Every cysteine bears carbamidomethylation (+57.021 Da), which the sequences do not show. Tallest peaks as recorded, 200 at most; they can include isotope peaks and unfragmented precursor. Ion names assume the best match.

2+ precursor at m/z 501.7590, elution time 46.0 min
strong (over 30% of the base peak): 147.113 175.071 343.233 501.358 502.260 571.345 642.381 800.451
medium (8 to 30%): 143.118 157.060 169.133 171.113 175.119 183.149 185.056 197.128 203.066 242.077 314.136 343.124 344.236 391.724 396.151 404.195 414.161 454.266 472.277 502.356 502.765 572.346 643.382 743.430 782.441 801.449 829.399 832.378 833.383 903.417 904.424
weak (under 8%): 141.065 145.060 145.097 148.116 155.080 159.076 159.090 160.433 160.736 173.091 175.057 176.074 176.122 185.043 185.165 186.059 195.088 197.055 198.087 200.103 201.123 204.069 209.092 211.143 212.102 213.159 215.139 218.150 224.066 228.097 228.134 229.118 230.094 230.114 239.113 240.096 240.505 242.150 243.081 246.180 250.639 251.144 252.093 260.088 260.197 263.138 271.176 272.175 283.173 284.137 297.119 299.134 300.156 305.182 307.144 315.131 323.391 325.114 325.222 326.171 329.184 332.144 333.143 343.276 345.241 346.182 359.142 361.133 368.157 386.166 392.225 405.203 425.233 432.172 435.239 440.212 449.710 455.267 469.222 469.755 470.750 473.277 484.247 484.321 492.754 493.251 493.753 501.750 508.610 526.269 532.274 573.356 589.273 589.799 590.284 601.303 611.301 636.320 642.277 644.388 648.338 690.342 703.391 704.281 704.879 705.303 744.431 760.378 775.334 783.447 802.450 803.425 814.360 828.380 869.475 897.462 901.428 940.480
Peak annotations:
* 147.113 = y1 +K
* 246.180 = y2 +V
* 343.233 = y3 +P
* 472.277 = y4 +E
* 571.345 = y5 +V
* 642.381 = y6 +A
* 743.430 = y7 +T
* 800.451 = y8 +G
* 203.066 = b2 +DS
* 260.088 = b3 +G
* 361.133 = b4 +T
* 432.172 = b5 +A
* 325.222 = y3-18
* 454.266 = y4-18
* 782.441 = y8-18
* 391.724 = y8-18^2
* 869.475 = y9-18
* 435.239 = y9-18^2
* 185.056 = b2-18
* 242.077 = b3-18
* 343.124 = b4-18
* 414.161 = b5-18
* 642.277 = b7-18
* 175.071 = a2
* 492.754 = precursor-18^2
* 141.065 = internal-GT-18
* 143.118 = internal-AV-28
* 145.060 = internal-SG
* 145.097 = internal-TA-28
* 155.080 = internal-TA-18
* 159.076 = internal-GT
* 169.133 = internal-PV-28
* 171.113 = internal-AV
* 173.091 = internal-TA
* 197.128 = internal-PV
* 201.123 = internal-VE-28
* 212.102 = internal-GTA-18
* 229.118 = internal-VE
* 230.114 = internal-GTA
* 300.156 = internal-AVE
* 326.171 = internal-VEP
* 329.184 = internal-GTAV
* 148.116 = y1 iso1
* 176.074 = a2 iso1
* 186.059 = b2-18 iso1
* 204.069 = b2 iso1
* 243.081 = b3-18 iso1
* 344.236 = y3 iso1
* 345.241 = y3 iso2
* 392.225 = y8-18^2 iso1
* 455.267 = y4-18 iso1
* 473.277 = y4 iso1
* 493.251 = precursor-18^2 iso1
* 493.753 = precursor-18^2 iso2
* 572.346 = y5 iso1
* 643.382 = y6 iso1
* 644.388 = y6 iso2
* 744.431 = y7 iso1
* 783.447 = y8-18 iso1
* 801.449 = y8 iso1
* 802.450 = y8 iso2
Putative peptide: DSGTAVEPVK (prob. 99%)
Theoretical neutral mass: 1001.5029 Da | Explained intensity: 60% | Bond coverage: 8 of 9 | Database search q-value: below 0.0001 | Taxon: Bdellovibrio bacteriovorus | Residues the ladder does not order: D1-S2

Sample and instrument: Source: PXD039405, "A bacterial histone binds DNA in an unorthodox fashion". Sample details: organism: Bdellovibrio bacteriovorus; material: cells; extract: whole cell extract; method: Q Exactive, HCD, 120 min gradient. Cleavage enzyme: trypsin. Fragmentation was carried out by HCD.